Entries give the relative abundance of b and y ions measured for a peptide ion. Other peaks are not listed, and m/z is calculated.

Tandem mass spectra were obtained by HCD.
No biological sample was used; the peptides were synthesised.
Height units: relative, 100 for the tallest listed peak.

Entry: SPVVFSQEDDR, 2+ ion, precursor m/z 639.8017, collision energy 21
175.119 4 y1
185.092 13 b2
284.160 49 b3
290.146 12 y2
383.229 54 b4
405.173 4 y3
448.691 3 y7++
498.225 2 y8++
530.297 25 b5
534.215 8 y4
547.759 11 y9++
596.286 15 y10++
617.329 6 b6
662.274 12 y5
745.388 3 b7
749.306 49 y6
874.430 3 b8
896.374 100 y7
989.457 8 b9
995.443 49 y8
1094.511 13 y9
1104.484 2 b10

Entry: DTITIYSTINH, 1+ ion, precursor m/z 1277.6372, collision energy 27
156.077 28 y1
270.120 68 y2
383.204 25 y3
431.214 43 b4
484.251 39 y4
544.298 39 b5
571.283 100 y5
707.361 60 b6
734.347 97 y6
794.393 21 b7
847.431 22 y7
948.479 18 y8
1162.610 17 y10

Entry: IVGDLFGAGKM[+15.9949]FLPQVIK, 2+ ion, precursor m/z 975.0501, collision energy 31
147.113 14 y1
213.160 18 b2
260.197 28 y2
270.181 4 b3
359.265 16 y3
385.208 39 b4
487.324 4 y4
498.292 13 b5
584.377 100 y5
588.844 1 y10++
624.363 1 y11++
626.823 2 b12++
645.361 8 b6
652.873 7 y12++
683.365 4 b13++
697.461 10 y6
702.382 5 b7
726.408 14 y13++
773.419 10 b8
782.950 14 y14++
795.921 6 b15++
830.441 4 b9
840.463 5 y15++
844.529 9 y7
845.455 8 b16++
868.974 22 y16++
918.508 10 y17++
958.536 7 b10
991.565 10 y8
1105.571 2 b11
1119.659 5 y9
1176.681 16 y10
1247.718 6 y11
1252.639 6 b12
1304.740 22 y12
1365.724 23 b13
1451.808 10 y13
1590.835 2 b15
1689.903 1 b16

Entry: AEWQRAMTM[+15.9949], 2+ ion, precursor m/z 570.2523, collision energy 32
166.053 100 y1
201.087 29 b2
267.101 67 y2
371.685 2 b6++
387.166 3 b3
398.141 5 y3
470.212 10 y7++
625.280 36 y5
671.326 18 b5
742.363 19 b6
753.338 51 y6
873.404 39 b7
939.418 63 y7
974.451 20 b8
1068.460 3 y8

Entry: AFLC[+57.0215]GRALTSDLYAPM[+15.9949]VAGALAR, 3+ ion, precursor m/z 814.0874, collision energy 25
175.119 2 y1
219.113 4 b2
246.156 2 y2
332.197 2 b3
359.240 2 y3
430.277 1 y4
451.250 100 y9++
486.768 26 y10++
487.299 8 y5
558.336 11 y6
568.300 4 y11++
596.793 27 b11++
653.335 21 b12++
657.404 7 y7
705.350 2 b6
725.872 4 y14++
734.866 13 b13++
770.385 10 b14++
776.387 2 b7
804.440 3 y8
889.471 5 b8
901.492 84 y9
972.530 19 y10
990.519 2 b9
1055.033 1 y20++
1077.551 1 b10
1111.575 2 y21++
1135.593 8 y11
1192.578 8 b11
1305.662 12 b12
1468.725 8 b13
1539.762 22 b14

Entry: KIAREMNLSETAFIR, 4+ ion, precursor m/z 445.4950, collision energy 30
175.119 28 y1
218.139 13 y3++
242.186 2 b2
253.658 2 y4++
288.203 36 y2
304.182 5 y5++
365.207 2 b6++
422.229 32 b7++
435.271 100 y3
478.771 27 b8++
506.309 47 y4
522.287 25 b9++
586.808 24 b10++
607.356 29 y5
637.332 8 b11++
729.408 3 b6
736.399 8 y6
843.451 6 b7
956.535 4 b8

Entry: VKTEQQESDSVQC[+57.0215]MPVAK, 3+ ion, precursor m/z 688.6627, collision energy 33
147.113 16 y1
159.113 9 y3++
218.150 29 y2
228.171 14 b2
293.663 1 b5++
317.218 6 y3
329.218 2 b3
353.175 4 y6++
357.693 2 b6++
414.271 100 y4
417.204 10 y7++
422.214 4 b7++
458.261 3 b4
465.730 3 b8++
523.243 4 b9++
545.312 28 y5
566.759 11 b10++
586.320 10 b5
680.323 5 b12++
705.342 63 y6
714.378 11 b6
760.338 3 b13++
833.401 75 y7
843.421 13 b7
868.385 1 y15++
930.453 5 b8
932.469 12 y8
982.956 1 y17++
1019.501 15 y9
1045.480 14 b9
1132.512 24 b10
1134.528 6 y10
1221.560 4 y11
1231.580 8 b11

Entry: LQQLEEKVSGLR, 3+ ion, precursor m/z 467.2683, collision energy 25
175.119 1 y1
242.150 27 b2
330.214 4 y6++
345.224 4 y3
370.208 5 b3
394.735 8 y7++
432.257 17 y4
459.256 5 y8++
483.293 1 b4
515.798 22 y9++
531.325 10 y5
579.828 100 y10++
612.335 1 b5
643.857 39 y11++
659.420 3 y6
741.378 3 b6
788.462 4 y7
917.505 5 y8
1030.589 1 y9

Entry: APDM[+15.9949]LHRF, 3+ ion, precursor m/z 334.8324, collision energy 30
166.086 4 y1
169.097 4 b2
230.127 15 y3++
286.669 13 y4++
322.187 52 y2
360.187 16 y5++
417.700 49 y6++
459.246 100 y3
466.226 25 y7++
572.330 70 y4
719.366 12 y5
834.393 23 y6

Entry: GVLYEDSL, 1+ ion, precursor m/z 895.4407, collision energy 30
132.102 4 y1
157.097 17 b2
219.134 12 y2
270.181 100 b3
334.161 9 y3
433.245 9 b4
463.203 11 y4
562.287 5 b5
626.267 12 y5
739.351 2 y6

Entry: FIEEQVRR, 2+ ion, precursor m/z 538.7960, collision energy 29
175.119 100 y1
261.160 53 b2
279.677 36 y4++
344.198 54 y5++
408.720 24 y6++
465.262 35 y7++
558.347 11 y4
687.390 11 y5
816.432 38 y6
902.473 50 b7